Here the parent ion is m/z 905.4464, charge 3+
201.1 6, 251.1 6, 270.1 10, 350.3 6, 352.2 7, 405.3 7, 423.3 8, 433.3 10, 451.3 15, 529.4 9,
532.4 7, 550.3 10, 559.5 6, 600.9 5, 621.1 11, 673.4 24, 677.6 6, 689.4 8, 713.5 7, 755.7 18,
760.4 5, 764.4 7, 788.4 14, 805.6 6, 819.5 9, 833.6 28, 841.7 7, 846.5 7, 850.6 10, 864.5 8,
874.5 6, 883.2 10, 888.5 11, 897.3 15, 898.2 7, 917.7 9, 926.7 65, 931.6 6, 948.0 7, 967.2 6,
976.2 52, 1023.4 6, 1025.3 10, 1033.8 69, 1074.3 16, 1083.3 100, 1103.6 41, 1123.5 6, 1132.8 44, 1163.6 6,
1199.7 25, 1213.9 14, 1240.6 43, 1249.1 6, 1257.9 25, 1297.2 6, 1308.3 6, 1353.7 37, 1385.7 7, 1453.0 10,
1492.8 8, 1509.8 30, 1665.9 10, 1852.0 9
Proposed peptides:
* VTSYVVDVGEGVGVLHAEDDGSPKER (high)
Theoretical neutral mass: 2713.3195 Da
Bond coverage: 16 of 25
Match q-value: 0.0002
Precursor neutral mass: 2713.317 Da
Peak annotations: [(201.1, "b(2)+"), (270.1, "b(3)-H2O+"), (423.3, "a(4)+"), (433.3, "b(4)-H2O+"), (451.3, "b(4)+"), (529.4, "y(4)+"), (532.4, "b(5)-H2O+"), (550.3, "b(5)+"), (621.1, "y(11)++"), (673.4, "y(6)+"), (677.6, "y(12)++"), (689.4, "y(20)+++"), (755.7, "y(14)++ or y(22)+++"), (764.4, "b(7)+"), (788.4, "y(7)+"), (833.6, "y(16)++"), (917.7, "y(18)-H2O++"), (926.7, "y(18)++"), (967.2, "y(19)-H2O++"), (976.2, "y(19)++"), (1033.8, "y(20)++"), (1074.3, "y(21)-H2O++"), (1083.3, "y(21)++"), (1103.6, "y(10)+"), (1123.5, "y(22)-H2O++"), (1132.8, "y(22)++"), (1213.9, "y(23)++"), (1240.6, "y(11)+"), (1257.9, "y(24)++"), (1308.3, "y(25)++"), (1353.7, "y(12)+"), (1492.8, "y(14)-NH3+"), (1509.8, "y(14)+"), (1665.9, "y(16)+"), (1852.0, "y(18)+")]

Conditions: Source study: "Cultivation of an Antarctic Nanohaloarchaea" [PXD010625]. Cell pellet bead-beaten in RIPA buffer; proteins separated on 3-8% Tris-acetate gel, silver-stained, sliced by size range, reduced, alkylated, trypsin-digested in gel; nanoLC-MS/MS on Orbitrap Fusion Lumos. Recorded for this sample: run type: fraction series; organism: Candidatus Nanohaloarchaeum antarcticus with Halorubrum lacusprofundi (enrichment co-culture); material: cells (whole cell protein extract); extract: SDS-PAGE gel slice, in-gel trypsin digest; fraction: gel slice 95-175 kDa. Protein cleavage by trypsin. Acquired on Orbitrap Fusion Lumos. Fragment tolerance: 0.5 m/z.